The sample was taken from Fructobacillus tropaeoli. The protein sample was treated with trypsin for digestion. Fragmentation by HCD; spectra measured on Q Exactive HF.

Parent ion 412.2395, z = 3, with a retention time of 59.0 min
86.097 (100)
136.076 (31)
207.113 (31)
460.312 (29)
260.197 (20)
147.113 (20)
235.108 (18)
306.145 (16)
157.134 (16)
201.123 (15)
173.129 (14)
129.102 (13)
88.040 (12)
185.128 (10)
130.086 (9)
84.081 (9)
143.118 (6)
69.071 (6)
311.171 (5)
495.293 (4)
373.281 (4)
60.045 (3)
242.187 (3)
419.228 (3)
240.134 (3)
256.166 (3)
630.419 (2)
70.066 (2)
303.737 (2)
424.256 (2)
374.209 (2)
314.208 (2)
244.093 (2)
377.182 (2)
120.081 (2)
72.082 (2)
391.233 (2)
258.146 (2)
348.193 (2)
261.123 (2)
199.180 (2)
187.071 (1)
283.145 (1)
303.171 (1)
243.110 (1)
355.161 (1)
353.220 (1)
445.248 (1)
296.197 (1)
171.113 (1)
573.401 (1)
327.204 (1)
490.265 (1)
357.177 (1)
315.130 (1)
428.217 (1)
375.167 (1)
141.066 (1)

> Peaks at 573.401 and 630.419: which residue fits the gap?
The observed gap, 57.018, agrees with the residue mass of glycine (G), 57.021.

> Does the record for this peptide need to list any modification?
Nope.

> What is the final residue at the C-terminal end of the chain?
K, that is, lysine.

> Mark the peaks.
60.045 Imm-S, 84.081 Imm-K-NH3, 86.097 Imm-L/I, 88.040 Imm-D, 129.102 y_1-H2O, 130.086 y_1-NH3, 136.076 Imm-Y, 143.118 int(GI-CO), 147.113 y_1, 157.134 int(AL-CO), 171.113 int(GI), 173.129 int(IS-CO), 185.128 int(AL), 187.071 int(AD), 201.123 int(IS), 207.113 a_2, 235.108 b_2, 240.134 int(GIS-H2O), 242.187 y_2-H2O, 244.093 int(ADG), 256.166 int(ALA), 258.146 int(GIS), 260.197 y_2, 296.197 int(ISL-H2O), 306.145 b_3, 314.208 int(ISL), 348.193 int(YAL), 357.177 int(LADG), 373.281 y_3, 391.233 a_4, 419.228 b_4, 460.312 y_4, 490.265 b_5, 573.401 y_5, 630.419 y_6

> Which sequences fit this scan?
AYALADGISLLK
Probability: 99%

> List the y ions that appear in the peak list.
y1, y2, y3, y4, y5 and y6.

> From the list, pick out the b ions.
b2, b3, b4 and b5.

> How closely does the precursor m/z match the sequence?
Since the calculated m/z is 412.2396, the error works out to -0.2 ppm.